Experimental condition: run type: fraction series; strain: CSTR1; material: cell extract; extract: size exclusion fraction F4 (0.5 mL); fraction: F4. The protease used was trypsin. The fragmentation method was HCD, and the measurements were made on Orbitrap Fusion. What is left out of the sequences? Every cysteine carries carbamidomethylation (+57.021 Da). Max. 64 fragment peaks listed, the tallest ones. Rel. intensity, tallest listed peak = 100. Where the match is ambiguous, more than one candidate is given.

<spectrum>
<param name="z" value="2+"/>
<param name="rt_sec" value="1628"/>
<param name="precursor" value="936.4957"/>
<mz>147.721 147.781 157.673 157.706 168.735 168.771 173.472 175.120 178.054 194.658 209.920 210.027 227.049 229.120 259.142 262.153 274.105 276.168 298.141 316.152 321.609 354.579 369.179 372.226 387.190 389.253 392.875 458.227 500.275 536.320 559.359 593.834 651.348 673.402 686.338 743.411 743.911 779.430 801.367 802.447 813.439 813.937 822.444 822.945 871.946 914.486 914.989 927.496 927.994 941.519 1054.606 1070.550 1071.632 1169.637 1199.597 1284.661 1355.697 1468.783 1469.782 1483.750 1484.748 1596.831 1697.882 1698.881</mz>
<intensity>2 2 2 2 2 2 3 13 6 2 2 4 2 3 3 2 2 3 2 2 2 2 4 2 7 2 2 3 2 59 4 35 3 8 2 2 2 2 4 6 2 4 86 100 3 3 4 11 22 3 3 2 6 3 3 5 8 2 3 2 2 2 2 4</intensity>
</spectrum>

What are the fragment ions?
175.120 y1 +R
276.168 y2 +T
389.253 y3 +L
559.359 y5 +GL
673.402 y6 +N
802.447 y7 +E
1071.632 y9 +LR
536.320 y9++
593.834 y10++ +D
651.348 y11++ +D
743.411 y13++ +LA
822.444 y15++ +SA
229.120 b2 +ID
316.152 b3 +S
387.190 b4 +A
500.275 b5 +L
686.338 b7 +AD
801.367 b8 +D
1070.550 b10 +LR
1199.597 b11 +E
1483.750 b14 +NGL
1596.831 b15 +L
1697.882 b16 +T
259.142 y2-NH3
372.226 y3-NH3
941.519 y8-NH3
1054.606 y9-NH3
1169.637 y10-NH3
1284.661 y11-NH3
1355.697 y12-NH3
1468.783 y13-NH3
813.439 y15-H2O++
813.937 y15-NH3++
298.141 b3-H2O
369.179 b4-H2O
927.496 precursor-H2O++
927.994 precursor-NH3++
274.105 internal DSA
743.911 y13++ isotope
822.945 y15++ isotope
1469.782 y13-NH3 isotope
1484.748 b14 isotope
1698.881 b16 isotope

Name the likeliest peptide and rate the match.
IDSALADDLRENGLLTR
How sure: 99%